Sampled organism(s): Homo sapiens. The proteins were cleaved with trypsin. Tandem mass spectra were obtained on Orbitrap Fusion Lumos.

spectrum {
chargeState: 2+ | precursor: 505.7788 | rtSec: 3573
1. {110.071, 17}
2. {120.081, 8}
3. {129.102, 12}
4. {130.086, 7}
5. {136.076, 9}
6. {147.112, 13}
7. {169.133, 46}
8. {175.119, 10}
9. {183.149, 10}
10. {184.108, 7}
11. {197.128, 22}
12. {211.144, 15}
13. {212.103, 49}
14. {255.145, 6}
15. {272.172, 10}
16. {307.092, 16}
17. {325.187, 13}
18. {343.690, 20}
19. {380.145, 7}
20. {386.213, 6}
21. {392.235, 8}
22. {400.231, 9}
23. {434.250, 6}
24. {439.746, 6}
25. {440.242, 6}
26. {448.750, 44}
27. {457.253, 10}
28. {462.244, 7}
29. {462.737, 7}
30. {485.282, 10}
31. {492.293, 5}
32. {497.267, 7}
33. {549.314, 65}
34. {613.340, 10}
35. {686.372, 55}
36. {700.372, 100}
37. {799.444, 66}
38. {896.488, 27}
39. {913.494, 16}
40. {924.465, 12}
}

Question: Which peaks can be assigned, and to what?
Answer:
imm(H): 110.071
imm(F): 120.081
y1: 175.119
a2: 184.108
b2: 212.103
b3: 325.187
y6 2+: 343.690
y7 2+: 400.231
a4: 434.250
y8 2+: 457.253
b4: 462.244
y4: 492.293
precursor-NH3 2+: 497.267
y5: 549.314
y6: 686.372
y8: 913.494

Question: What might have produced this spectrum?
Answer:
  PNLHGLFGR [99%]